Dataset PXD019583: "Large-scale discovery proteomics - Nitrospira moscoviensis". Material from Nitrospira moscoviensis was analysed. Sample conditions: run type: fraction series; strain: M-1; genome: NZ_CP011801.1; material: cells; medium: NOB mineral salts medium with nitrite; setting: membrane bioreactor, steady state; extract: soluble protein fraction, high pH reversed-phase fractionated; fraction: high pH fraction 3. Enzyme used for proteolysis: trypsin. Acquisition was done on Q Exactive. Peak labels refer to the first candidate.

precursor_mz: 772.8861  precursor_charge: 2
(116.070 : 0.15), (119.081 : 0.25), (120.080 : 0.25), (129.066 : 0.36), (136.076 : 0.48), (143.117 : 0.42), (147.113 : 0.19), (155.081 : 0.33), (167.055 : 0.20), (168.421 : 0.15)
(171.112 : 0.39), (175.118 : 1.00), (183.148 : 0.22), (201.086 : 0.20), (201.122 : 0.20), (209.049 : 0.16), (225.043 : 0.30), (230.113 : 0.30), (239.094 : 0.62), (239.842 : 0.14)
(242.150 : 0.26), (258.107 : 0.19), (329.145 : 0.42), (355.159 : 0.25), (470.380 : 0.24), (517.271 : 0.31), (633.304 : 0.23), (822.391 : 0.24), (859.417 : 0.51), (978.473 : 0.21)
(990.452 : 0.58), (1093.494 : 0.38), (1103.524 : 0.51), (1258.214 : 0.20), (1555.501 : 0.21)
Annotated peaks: y1 +R = 175.118 | y4 +QVD = 517.271 | y7 +QVD = 859.417 | y8 +M = 990.452 | b2 +IG = 171.112 | b3 +A = 242.150 | a2 = 143.117 | internal-GAE = 258.107 | internal-GAEA = 329.145
Ranking:
* IGAEALMQVDQVDR - highly likely
Modified residues: none; Precursor mass error: -5.7 ppm; Bond coverage: 6 of 13; Protein match: Putative Permease, YjgP/YjgQ family (NITMOv2_1858, A0A0K2GBF1); Position in protein: 155-168; Neutral mass: 1543.758 Da; Order not shown by the fragments: I1-G2, E4-L6, Q8-D10, Q11-D13